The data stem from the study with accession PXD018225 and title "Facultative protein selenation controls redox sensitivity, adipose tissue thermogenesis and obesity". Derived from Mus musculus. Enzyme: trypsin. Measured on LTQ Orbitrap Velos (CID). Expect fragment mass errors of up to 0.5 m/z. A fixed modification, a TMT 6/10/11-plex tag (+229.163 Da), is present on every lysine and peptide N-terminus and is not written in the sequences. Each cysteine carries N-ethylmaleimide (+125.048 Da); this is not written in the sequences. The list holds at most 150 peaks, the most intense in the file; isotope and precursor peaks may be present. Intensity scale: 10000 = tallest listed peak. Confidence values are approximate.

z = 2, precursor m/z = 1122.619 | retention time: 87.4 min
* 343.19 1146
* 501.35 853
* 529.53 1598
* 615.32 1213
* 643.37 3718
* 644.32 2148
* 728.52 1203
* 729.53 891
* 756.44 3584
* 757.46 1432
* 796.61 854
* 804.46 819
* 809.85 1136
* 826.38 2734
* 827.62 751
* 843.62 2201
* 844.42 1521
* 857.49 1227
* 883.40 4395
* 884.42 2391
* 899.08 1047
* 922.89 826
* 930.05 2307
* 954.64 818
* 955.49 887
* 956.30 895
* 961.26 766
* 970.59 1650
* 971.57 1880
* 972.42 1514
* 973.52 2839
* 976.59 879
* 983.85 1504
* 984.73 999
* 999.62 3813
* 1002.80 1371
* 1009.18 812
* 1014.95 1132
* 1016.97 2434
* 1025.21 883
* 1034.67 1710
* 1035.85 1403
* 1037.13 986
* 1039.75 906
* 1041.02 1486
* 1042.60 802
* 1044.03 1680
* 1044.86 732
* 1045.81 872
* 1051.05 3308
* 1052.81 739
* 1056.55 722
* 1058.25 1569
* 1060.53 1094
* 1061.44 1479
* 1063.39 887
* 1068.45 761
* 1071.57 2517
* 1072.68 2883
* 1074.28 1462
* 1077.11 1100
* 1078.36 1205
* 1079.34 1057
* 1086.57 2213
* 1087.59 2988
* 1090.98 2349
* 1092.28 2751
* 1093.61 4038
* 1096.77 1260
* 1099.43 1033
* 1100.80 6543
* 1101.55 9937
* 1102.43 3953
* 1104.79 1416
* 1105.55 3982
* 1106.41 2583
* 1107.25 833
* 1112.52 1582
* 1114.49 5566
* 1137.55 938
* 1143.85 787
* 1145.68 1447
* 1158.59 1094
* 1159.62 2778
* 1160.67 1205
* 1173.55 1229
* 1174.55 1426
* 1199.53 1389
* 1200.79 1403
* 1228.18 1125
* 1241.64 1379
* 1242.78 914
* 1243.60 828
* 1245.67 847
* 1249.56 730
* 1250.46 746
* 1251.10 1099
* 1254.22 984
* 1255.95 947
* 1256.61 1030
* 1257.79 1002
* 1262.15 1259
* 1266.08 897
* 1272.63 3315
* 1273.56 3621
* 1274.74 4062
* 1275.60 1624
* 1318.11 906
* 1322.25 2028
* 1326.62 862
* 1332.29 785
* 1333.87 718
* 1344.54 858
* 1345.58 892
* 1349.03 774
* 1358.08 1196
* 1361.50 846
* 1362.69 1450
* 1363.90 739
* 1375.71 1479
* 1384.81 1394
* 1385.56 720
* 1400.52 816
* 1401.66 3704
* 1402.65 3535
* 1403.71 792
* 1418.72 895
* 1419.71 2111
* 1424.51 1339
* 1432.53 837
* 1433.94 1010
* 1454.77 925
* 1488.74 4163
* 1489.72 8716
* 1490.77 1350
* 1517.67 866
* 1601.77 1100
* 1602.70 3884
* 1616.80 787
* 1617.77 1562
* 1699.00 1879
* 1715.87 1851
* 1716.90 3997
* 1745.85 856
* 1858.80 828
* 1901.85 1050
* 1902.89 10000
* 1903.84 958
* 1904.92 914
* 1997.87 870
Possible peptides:
- IWNLSENSTSGPTQLVLR	confident
Chemical formula: C96[13C]4H163N26[15N]O31 | Calculated mass: 2243.2113 Da | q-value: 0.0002 | Protein match: F-box-like/WD repeat-containing protein TBL1XR1 (Tbl1xr1, Q8BHJ5) | Protein's organism: Mus musculus | Order taken from the database: P12-T13, Q14-R18
Matched peaks: 343.19: b1, 501.35: a2, 615.32: a3, 643.37: b3, 728.52: a4, 756.44: b4, 757.46: b4 13C, 826.38: b5-17 or y7, 843.62: b5, 883.40: y8, 884.42: y8 13C, 955.49: b6-17, 970.59: y9, 1068.45: b7-18, 1071.57: y10, 1086.57: b7, 1114.49: precursor-17^2, 1145.68: a8, 1158.59: y11, 1173.55: b8, 1256.61: b9-18, 1257.79: b9-18 13C, 1272.63: y12, 1274.74: b9, 1275.60: b9 13C, 1401.66: y13, 1402.65: y13 13C, 1418.72: b11, 1488.74: y14, 1601.77: y15, 1616.80: b13, 1715.87: y16, 1901.85: y17